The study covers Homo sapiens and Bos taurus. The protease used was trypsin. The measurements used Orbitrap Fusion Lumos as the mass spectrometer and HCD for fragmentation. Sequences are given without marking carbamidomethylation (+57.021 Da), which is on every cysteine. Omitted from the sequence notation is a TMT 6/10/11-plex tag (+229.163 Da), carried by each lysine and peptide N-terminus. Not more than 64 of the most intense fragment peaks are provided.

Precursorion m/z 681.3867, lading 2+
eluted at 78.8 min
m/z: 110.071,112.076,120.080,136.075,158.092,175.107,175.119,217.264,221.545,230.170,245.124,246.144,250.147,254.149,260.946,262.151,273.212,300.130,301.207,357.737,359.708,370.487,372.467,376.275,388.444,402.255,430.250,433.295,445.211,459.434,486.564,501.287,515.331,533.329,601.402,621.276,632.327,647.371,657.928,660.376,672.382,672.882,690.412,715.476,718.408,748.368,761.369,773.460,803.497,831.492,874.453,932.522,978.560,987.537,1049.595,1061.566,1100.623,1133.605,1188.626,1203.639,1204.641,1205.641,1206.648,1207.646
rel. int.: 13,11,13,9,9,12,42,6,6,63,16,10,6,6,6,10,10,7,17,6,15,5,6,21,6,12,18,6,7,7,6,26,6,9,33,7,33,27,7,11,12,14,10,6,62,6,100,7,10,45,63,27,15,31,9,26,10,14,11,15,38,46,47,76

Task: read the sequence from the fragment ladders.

The precursor m/z of 681.3867 at charge 2+ translates to a neutral mass of 1360.759 Da.

The y ladder begins at 19.018 (water plus a proton) and is read from the C-terminus:
y1 175.119: +156.101 = R
y2 262.151: +87.032 = S
y? 601.402: +339.251 = a stretch of undetermined residues
y? 932.522: +331.120 = a stretch of undetermined residues
y? 1061.566: +129.044 = E
Last y ion to MH+: 300.20 = A with the terminal +229.16

Start at 1.007 (a proton) and follow the b series from the N-terminus:
b1 301.207: +300.200 = A with the terminal +229.16
b2 430.250: +129.043 = E
b3 501.287: +71.037 = A
b4 632.327: +131.040 = M
b5 761.369: +129.042 = E
b6 874.453: +113.084 = L/I
b7 987.537: +113.084 = L/I
b8 1100.623: +113.086 = L/I
Last b ion to whole peptide (MH+, less water): 243.13 = a gap (could be R + S, in either order)

The peptide that matches is AEAMEILLSR, with a calculated mass of 1360.759 Da. The steps do not tell L from I, so the letters chosen there are not shown by the ladders.

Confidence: 0.99
Assignments: 158.092 (y(1)-NH3), 175.119 (y(1)), 230.170 (intact tag), 245.124 (y(2)-NH3), 262.151 (y(2)), 273.212 (a(1)), 301.207 (b(1)), 402.255 (a(2)), 430.250 (b(2)), 445.211 (AMEI internal), 501.287 (b(3)), 601.402 (y(5)), 632.327 (b(4)), 672.382 (precursor-H2O 2+), 672.882 (precursor-H2O 2+ isotope), 761.369 (b(5)), 874.453 (b(6)), 932.522 (y(8)), 987.537 (b(7)), 1061.566 (y(9)), 1100.623 (b(8))